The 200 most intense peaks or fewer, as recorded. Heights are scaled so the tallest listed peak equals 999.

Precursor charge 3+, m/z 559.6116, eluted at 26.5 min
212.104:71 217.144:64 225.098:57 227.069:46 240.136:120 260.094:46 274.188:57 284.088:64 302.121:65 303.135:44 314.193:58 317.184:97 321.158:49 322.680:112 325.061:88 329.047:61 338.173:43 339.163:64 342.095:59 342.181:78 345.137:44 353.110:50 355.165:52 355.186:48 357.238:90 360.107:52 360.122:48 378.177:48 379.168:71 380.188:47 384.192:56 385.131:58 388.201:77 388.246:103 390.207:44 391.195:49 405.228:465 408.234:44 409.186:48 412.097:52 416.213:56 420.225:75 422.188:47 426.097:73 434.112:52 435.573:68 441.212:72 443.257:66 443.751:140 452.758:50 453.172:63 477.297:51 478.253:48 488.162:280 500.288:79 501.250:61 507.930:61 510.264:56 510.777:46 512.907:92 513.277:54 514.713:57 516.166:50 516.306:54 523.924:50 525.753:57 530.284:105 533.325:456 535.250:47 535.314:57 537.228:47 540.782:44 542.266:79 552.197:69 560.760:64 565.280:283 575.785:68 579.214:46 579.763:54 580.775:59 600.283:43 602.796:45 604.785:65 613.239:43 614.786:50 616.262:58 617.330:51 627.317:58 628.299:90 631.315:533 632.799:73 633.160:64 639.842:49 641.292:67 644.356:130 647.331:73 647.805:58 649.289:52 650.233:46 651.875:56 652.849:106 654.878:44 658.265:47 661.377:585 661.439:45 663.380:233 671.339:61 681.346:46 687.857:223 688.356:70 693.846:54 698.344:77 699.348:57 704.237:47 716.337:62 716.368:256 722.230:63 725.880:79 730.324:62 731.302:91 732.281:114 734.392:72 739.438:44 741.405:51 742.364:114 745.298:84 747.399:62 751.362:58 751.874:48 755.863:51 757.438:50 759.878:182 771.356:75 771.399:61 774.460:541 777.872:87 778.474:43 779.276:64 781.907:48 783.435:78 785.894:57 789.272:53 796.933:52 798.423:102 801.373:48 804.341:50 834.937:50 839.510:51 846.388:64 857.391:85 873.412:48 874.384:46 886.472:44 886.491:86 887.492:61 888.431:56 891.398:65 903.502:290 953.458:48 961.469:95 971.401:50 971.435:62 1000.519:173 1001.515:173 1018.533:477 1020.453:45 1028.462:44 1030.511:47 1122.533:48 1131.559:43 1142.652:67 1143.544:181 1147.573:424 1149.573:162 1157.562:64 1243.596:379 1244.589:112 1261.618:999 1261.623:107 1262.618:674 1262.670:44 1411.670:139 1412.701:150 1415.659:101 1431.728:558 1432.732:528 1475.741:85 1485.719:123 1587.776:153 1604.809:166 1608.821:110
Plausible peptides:
- ASSGLNEDEIQKMVR, probability 0.99
Elemental formula: C68H117N21O26S; Monoisotopic mass: 1675.8199 Da; Mass error: -4.1 ppm; Intensity explained: 42%; Cleavages seen: 13 of 14; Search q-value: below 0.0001; Protein match: Chaperone protein DnaK (dnaK, P0A6Z0); Protein positions: 503-517; Species: Escherichia coli; Measured neutral mass: 1675.813 Da
Fragment assignments:
661.377 → y5
1431.728 → y12
774.460 → y6
631.315 → y10++
1432.732 → y12 M+1
1018.533 → y8
405.228 → y3
533.325 → y4
1147.573 → y9
1243.596 → y10-H2O
903.502 → y7
565.280 → y9-H2O++
488.162 → internal-NEDE
716.368 → y12++
687.857 → y11++
759.878 → y13++
1000.519 → y8-H2O
1001.515 → y8-NH3
1587.776 → y14-H2O
443.751 → y7-NH3++
644.356 → y5-NH3
322.680 → y5-NH3++
1244.589 → y10-H2O M+1
1261.623 → y10
628.299 → b12-NH3++
886.491 → y7-NH3
388.201 → y3-NH3
688.356 → y11++ M+1
641.292 → b7-H2O
443.257 → y7-H2O++
887.492 → y7-NH3 M+1
501.250 → y8-NH3++
751.362 → y13-NH3++
274.188 → y2
416.213 → b5
757.438 → y6-NH3
751.874 → b14++
303.135 → b4

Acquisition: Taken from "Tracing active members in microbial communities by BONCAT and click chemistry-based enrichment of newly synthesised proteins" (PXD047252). The study's record names Saccharomyces cerevisiae and Escherichia coli str. K-12 substr. W3110. Experimental condition: extract: newly synthesised protein eluate (amino acid-blocked streptavidin beads). The sample was digested using trypsin. Acquisition instrument: Bruker Daltonics timsTOF series.